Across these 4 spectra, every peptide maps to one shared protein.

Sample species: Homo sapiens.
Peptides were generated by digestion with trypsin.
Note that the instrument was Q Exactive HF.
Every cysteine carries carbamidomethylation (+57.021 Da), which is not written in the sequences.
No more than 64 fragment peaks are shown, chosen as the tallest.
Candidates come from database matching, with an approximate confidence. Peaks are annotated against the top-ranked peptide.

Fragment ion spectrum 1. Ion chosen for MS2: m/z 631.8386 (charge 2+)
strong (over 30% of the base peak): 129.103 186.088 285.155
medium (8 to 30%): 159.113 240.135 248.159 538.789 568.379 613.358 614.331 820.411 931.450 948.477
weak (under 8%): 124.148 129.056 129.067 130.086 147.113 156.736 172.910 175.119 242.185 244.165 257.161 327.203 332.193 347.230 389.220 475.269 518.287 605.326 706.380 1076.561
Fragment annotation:
y1-H2O	129.103
y1-NH3	130.086
y1	147.113
a2	159.113
y2-H2O	257.161
internal-VGQ	285.155
y3	332.193
y5	518.287
y10++	538.789
y6	605.326
y7	706.380
y8	820.411
y9-NH3	931.450
y9	948.477
y10	1076.561
Proposed peptides:
  SVKQNTSSVGQK | 0.99

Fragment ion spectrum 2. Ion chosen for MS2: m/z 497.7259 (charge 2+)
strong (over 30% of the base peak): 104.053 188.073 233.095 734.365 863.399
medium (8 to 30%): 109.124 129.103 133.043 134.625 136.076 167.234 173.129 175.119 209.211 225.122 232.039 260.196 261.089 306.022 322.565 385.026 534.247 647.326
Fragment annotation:
immonium M	104.053
immonium C(cam)	133.043
y1	175.119
a2	233.095
b2	261.089
y4	534.247
y5	647.326
y6	734.365
y7	863.399
Proposed peptides:
  MESICQAR | 0.99

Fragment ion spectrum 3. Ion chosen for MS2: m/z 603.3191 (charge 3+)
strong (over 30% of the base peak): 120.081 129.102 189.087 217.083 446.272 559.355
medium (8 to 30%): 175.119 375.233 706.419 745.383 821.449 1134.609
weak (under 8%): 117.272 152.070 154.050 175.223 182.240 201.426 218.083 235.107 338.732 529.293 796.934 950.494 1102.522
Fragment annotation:
immonium F	120.081
y1	175.119
a2	189.087
b2	217.083
y3	375.233
y4	446.272
y5	559.355
y6	706.419
b7	745.383
y7	821.449
y8	950.494
b10	1102.522
y10	1134.609
Proposed peptides:
  SEDTLKALEDFLASLR | 0.99

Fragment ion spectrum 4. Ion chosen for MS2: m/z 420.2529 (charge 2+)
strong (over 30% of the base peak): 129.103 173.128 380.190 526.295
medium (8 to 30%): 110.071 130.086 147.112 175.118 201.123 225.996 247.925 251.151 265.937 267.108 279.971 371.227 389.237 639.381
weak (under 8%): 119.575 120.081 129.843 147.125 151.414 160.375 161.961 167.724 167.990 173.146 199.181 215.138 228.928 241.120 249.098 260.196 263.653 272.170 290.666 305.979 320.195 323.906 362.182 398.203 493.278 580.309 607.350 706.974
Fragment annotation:
immonium H	110.071
y1-H2O	129.103
y1-NH3	130.086
y1	147.112
a2	173.128
b2	201.123
internal-HE-H2O	249.098
internal-IH	251.151
y2	260.196
y4++	263.653
internal-HE	267.108
y5++	320.195
internal-IHE-H2O	362.182
y3-H2O	371.227
internal-IHE	380.190
y3	389.237
internal-LIHE	493.278
y4	526.295
b5	580.309
y5	639.381
Proposed peptides:
  SLIHELK | 0.98

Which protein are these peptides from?
Nesprin-2 (SYNE2, Q8WXH0).